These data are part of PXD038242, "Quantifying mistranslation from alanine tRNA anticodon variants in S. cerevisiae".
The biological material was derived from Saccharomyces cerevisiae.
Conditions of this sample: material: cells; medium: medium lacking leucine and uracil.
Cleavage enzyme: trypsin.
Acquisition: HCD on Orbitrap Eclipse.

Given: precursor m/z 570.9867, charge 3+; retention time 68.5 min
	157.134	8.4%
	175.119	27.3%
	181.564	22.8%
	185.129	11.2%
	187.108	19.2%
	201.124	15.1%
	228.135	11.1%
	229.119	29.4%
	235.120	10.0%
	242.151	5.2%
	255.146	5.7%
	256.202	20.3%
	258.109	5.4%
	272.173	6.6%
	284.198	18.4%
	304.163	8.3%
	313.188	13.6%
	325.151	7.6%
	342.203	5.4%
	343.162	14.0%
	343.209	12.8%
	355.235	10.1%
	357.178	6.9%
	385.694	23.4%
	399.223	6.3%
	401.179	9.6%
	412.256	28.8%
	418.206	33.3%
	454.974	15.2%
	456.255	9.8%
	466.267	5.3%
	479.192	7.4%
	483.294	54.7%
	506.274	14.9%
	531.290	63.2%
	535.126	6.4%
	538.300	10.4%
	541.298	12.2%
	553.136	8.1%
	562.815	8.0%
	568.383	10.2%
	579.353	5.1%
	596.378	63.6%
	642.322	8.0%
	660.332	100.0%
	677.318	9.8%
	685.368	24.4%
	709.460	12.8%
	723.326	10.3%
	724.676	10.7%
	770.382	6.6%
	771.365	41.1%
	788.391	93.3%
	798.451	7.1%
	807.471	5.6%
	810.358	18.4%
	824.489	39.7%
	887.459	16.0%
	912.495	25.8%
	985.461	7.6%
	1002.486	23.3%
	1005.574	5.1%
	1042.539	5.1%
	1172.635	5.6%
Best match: K[Acetyl]IQALLDVQELNER, probability 90%; else [Acetyl]-KIQALLDVQELNER, probability 10%
The fragments leave the site open.
Elemental formula: C74H127N21O25
Taxon: Saccharomyces cerevisiae
Measured neutral mass: 1709.938 Da
Peak annotations for the first candidate:
157.134,internal AL-CO
175.119,y1
185.129,internal AL
201.124,internal LD-CO
228.135,internal VQ
229.119,internal LD
242.151,b4++
256.202,a2
258.109,internal QE
284.198,b2
304.163,y2
313.188,internal IQA
342.203,internal LLD
343.162,internal DVQ
355.235,b6++
357.178,internal VQE
385.694,y6-H2O++
401.179,y3-NH3
412.256,b3
418.206,y3
466.267,b4-NH3
483.294,b4
531.290,y4
568.383,a5
579.353,b5-NH3
596.378,b5
642.322,y5-H2O
660.332,y5
709.460,b6
770.382,y6-H2O
771.365,y6-NH3
788.391,y6
824.489,b7
887.459,y7
985.461,y8-NH3
1002.486,y8